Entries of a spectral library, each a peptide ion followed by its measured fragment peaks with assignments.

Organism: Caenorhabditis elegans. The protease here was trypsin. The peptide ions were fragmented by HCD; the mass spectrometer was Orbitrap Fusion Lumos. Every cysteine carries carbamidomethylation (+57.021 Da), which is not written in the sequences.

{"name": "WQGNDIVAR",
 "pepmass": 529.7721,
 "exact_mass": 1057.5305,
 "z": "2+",
 "peaks": [[136.08, 0.41], [147.11, 0.07], [159.09, 0.48, "W immonium"], [170.06, 0.41], [173.13, 0.07], [175.12, 0.26, "y1"], [178.24, 0.08], [178.25, 0.12], [181.06, 0.06], [183.15, 0.08], [185.17, 0.12], [196.01, 0.06], [199.18, 0.12], [204.11, 0.18], [204.13, 0.05], [211.15, 0.09], [213.09, 0.06], [213.16, 0.08], [215.14, 0.09], [227.18, 0.06], [243.14, 0.06], [246.16, 0.06, "y2"], [249.10, 0.08], [249.16, 0.06], [258.97, 0.06], [271.18, 0.10], [283.15, 0.05], [287.15, 0.06, "a2"], [298.12, 0.14, "b2-NH3"], [299.14, 0.52], [315.15, 0.11, "b2"], [327.14, 0.06], [335.18, 0.14], [345.23, 0.12, "y3"], [367.18, 0.45], [378.15, 0.06], [408.19, 0.09], [429.22, 0.06], [458.31, 0.14, "y4"], [459.23, 0.06], [482.24, 0.15], [489.74, 0.07], [497.74, 0.08], [512.32, 0.16], [512.73, 0.07], [513.24, 0.11], [521.26, 0.15, "precursor-NH3^2"], [521.75, 0.16], [523.23, 0.18], [581.31, 0.07], [604.34, 0.07], [636.31, 0.15], [669.36, 0.45, "y6-H2O"], [678.23, 0.06], [687.39, 0.12, "y6"], [733.36, 0.62], [744.41, 1.00, "y7"], [748.40, 0.08], [834.43, 0.17], [846.46, 0.14], [855.44, 0.61, "y8-NH3"], [872.47, 0.25, "y8"], [890.47, 0.10], [928.47, 0.08]]}
Estimated probability: 99%

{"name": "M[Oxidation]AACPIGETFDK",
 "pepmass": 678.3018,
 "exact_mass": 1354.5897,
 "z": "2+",
 "peaks": [[120.08, 0.06, "F immonium"], [122.75, 0.05], [129.10, 0.09, "y1-H2O"], [136.08, 0.08], [147.11, 0.10, "y1"], [148.06, 0.07], [148.07, 0.17], [175.12, 0.09], [178.24, 0.12], [191.09, 0.29, "a2"], [219.08, 0.54, "b2"], [221.13, 0.13, "internal TF-CO"], [226.12, 0.07, "b3-CH4SO"], [249.13, 0.16, "internal TF"], [290.12, 0.32, "b3"], [369.14, 0.08], [371.18, 0.08, "internal CPI"], [468.27, 0.12], [472.75, 0.10], [510.26, 0.14, "y4"], [660.31, 0.26], [680.35, 0.12], [681.36, 0.19], [696.32, 0.31, "y6"], [760.36, 0.09], [809.43, 0.14], [888.46, 0.10, "y8-H2O"], [906.46, 1.00, "y8"], [943.49, 0.11], [993.56, 0.09], [1049.48, 0.09, "y9-NH3"], [1066.49, 0.46, "y9"], [1137.54, 0.23, "y10"]]}
Estimated probability: 99%

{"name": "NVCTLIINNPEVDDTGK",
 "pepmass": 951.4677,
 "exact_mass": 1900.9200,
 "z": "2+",
 "peaks": [[110.02, 0.07], [129.10, 0.36, "y1-H2O"], [133.04, 0.18, "C(cam) immonium"], [174.16, 0.25], [178.24, 0.24], [178.25, 0.26], [186.12, 0.38, "a2"], [214.12, 0.42, "b2"], [244.08, 0.19, "internal CT-H2O"], [262.09, 0.14, "internal CT"], [301.19, 0.13], [305.18, 0.14, "y3"], [357.16, 0.17, "internal CTL-H2O"], [369.30, 0.13], [374.15, 0.25, "b3"], [375.17, 0.20, "internal CTL"], [420.21, 0.19, "y4"], [441.20, 0.18, "internal PEVD"], [457.19, 0.19, "b4-H2O"], [475.20, 0.22, "b4"], [488.27, 0.13], [535.24, 0.30, "y5"], [548.02, 0.12], [556.23, 0.14, "internal PEVDD"], [570.27, 0.18, "b5-H2O"], [634.30, 0.25, "y6"], [692.55, 0.14], [860.40, 1.00, "y8"], [974.44, 0.26, "y9"], [1041.83, 0.14], [1088.48, 0.60, "y10"], [1201.57, 0.76, "y11"], [1314.65, 0.36, "y12"], [1427.69, 0.19]]}
Estimated probability: 99%

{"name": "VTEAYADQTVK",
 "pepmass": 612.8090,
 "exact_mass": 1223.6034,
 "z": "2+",
 "peaks": [[148.06, 0.34], [148.08, 0.32], [163.76, 0.15], [173.13, 0.61, "a2"], [178.25, 0.21], [183.11, 0.44, "b2-H2O"], [195.34, 0.18], [201.12, 0.47, "b2"], [213.58, 0.16], [231.10, 0.27, "internal TE"], [240.10, 0.18], [280.21, 0.17], [300.07, 0.19], [302.14, 0.27, "internal TEA"], [312.16, 0.32, "b3-H2O"], [355.07, 0.34], [356.07, 0.67], [357.07, 0.79], [475.29, 0.22, "y4"], [590.32, 0.35, "y5"], [661.35, 0.70, "y6"], [665.99, 0.21], [783.43, 0.33], [821.26, 0.21], [824.42, 0.87, "y7"], [895.46, 1.00, "y8"], [1024.51, 0.52, "y9"], [1025.50, 0.82], [1125.54, 0.24, "y10"], [1126.55, 0.43]]}
Estimated probability: 99%

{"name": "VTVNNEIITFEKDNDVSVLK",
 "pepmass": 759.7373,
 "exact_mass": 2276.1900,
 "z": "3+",
 "peaks": [[116.40, 0.07], [128.11, 0.14], [129.10, 0.24, "y1-H2O"], [130.09, 0.09, "y1-NH3"], [147.11, 0.28, "y1"], [169.10, 0.14], [173.13, 1.00, "a2"], [178.24, 0.15], [183.11, 0.37, "b2-H2O"], [197.13, 0.10], [197.16, 0.08], [201.12, 0.72, "b2"], [214.12, 0.13, "internal VN"], [227.18, 0.11, "internal II"], [229.09, 0.28, "internal NN"], [229.12, 0.08], [244.09, 0.20, "internal NE"], [260.20, 0.42, "y2"], [272.78, 0.09], [282.18, 0.27, "b3-H2O"], [299.06, 0.22], [357.18, 0.10], [358.14, 0.47, "internal NNE"], [359.03, 0.17], [413.22, 0.10], [442.62, 0.14], [446.30, 0.24, "y4"], [454.19, 0.10], [457.20, 0.18, "internal VNNE"], [471.22, 0.31, "internal NNEI"], [545.37, 0.21, "y5"], [693.35, 0.10], [697.87, 0.28, "y12^2"], [754.40, 0.25, "y13^2"], [774.45, 0.22, "y7"], [810.95, 0.23, "y14^2"], [811.45, 0.27, "y14^2 13C"], [875.98, 0.24], [885.50, 0.26], [886.50, 0.37], [889.45, 0.35, "y8"], [932.49, 0.24, "y16^2"], [981.00, 0.11, "y17-NH3^2"], [981.50, 0.25, "y17-NH3^2 13C"], [989.52, 0.45, "y17^2"], [1017.55, 0.18, "y9"], [1039.06, 0.14, "y18^2"], [1039.55, 0.48], [1090.07, 0.19], [1146.61, 0.30, "y10"], [1293.67, 0.33, "y11"], [1394.71, 0.58, "y12"], [1395.72, 0.60, "y12 13C"], [1507.80, 0.34, "y13"]]}
Estimated probability: 99%